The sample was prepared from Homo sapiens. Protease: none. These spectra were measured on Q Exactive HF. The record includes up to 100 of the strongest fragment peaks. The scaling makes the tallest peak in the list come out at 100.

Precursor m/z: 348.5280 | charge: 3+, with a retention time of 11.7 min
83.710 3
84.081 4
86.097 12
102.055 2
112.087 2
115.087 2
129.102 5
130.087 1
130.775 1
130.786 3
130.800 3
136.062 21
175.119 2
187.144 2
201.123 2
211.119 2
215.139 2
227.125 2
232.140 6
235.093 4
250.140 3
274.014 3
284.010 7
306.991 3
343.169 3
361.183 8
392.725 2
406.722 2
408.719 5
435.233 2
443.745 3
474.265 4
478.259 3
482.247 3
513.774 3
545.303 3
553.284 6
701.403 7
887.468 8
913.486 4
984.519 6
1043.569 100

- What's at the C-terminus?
  The residue is arginine (R).

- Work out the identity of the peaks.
  y1 +R 175.119, y2 +G 232.140, y3 +E 361.183, y4 +L 474.265, y5 +A 545.303, y6 +R 701.403, y7 2+ +D 408.719, b3 +ARD 343.169, b4 2+ +R 250.140, b7 2+ +ALE 406.722, b8 2+ +G 435.233, y8-NH3 2+ 478.259, b2-NH3 211.119, b4-NH3 482.247, b5-NH3 553.284, parent 1043.569, imm L/I 86.097, imm E 102.055, imm R-NH3 112.087

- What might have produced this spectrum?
  ARDRALEGR, 99%

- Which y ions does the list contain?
  y1, y2, y3, y4, y5, y6 and y7.

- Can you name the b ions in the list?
  b3, b4, b7 and b8.

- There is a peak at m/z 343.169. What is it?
  The ion b3 gives the peak at m/z 343.169; it corresponds to the first 3 residues (ARD), charge 1+.